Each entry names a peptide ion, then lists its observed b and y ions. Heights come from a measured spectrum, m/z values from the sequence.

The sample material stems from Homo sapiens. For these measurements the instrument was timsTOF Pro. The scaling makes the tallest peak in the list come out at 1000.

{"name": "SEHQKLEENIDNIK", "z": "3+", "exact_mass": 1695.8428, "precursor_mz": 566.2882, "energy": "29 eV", "peak_list": {"217.082": [474, "b2"],"260.197": [926, "y2"],"354.141": [621, "b3"],"362.193": [748, "b6^2"],"374.240": [863, "y3"],"426.714": [758, "b7^2"],"482.199": [748, "b4"],"487.743": [884, "y8^2"],"489.267": [474, "y4"],"491.235": [568, "b8^2"],"544.285": [674, "y9^2"],"548.257": [821, "b9^2"],"602.351": [1000, "y5"],"604.799": [695, "b10^2"],"608.333": [421, "y10^2"],"610.294": [600, "b5"],"662.312": [905, "b11^2"],"672.362": [705, "y11^2"],"716.394": [695, "y6"],"719.334": [821, "b12^2"],"723.378": [631, "b6"],"740.891": [442, "y12^2"],"845.436": [126, "y7"],"852.421": [242, "b7"],"974.479": [642, "y8"],"1087.563": [221, "y9"],"1095.506": [211, "b9"],"1437.661": [453, "b12"]}}

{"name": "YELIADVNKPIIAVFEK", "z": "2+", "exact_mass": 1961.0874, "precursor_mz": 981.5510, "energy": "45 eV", "peak_list": {"276.155": [191, "y2"],"293.113": [324, "b2"],"406.197": [1000, "b3"],"423.224": [58, "y3"],"519.281": [166, "b4"],"522.292": [163, "y4"],"590.318": [130, "b5"],"593.329": [186, "y5"],"705.345": [33, "b6"],"706.413": [133, "y6"],"804.414": [69, "b7"],"819.497": [127, "y7"],"916.550": [133, "y8"],"918.457": [163, "b8"],"1044.645": [86, "y9"],"1046.552": [180, "b9"],"1158.688": [186, "y10"],"1256.688": [61, "b11"],"1257.757": [83, "y11"],"1369.773": [108, "b12"],"1372.783": [28, "y12"],"1443.821": [125, "y13"],"1686.947": [72, "b15"]}}

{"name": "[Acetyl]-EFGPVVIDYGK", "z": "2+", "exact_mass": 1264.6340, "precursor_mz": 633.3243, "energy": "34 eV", "peak_list": {"319.129": [195, "b2"],"367.198": [599, "y3"],"376.150": [325, "b3"],"473.203": [126, "b4"],"482.225": [314, "y4"],"572.271": [213, "b5"],"595.309": [845, "y5"],"671.340": [181, "b6"],"694.377": [1000, "y6"],"793.445": [444, "y7"],"890.498": [242, "y8"],"947.520": [412, "y9"],"1094.588": [116, "y10"]}}

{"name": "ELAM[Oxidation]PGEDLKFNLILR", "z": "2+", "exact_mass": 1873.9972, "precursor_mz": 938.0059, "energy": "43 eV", "peak_list": {"243.134": [153, "b2"],"288.203": [600, "y2"],"314.171": [906, "b3"],"401.287": [741, "y3"],"461.206": [682, "b4"],"615.281": [294, "b6"],"628.414": [341, "y5"],"775.482": [565, "y6"],"903.577": [294, "y7"],"972.434": [529, "b9"],"1016.661": [1000, "y8"],"1131.688": [612, "y9"],"1317.753": [129, "y11"],"1414.805": [541, "y12"]}}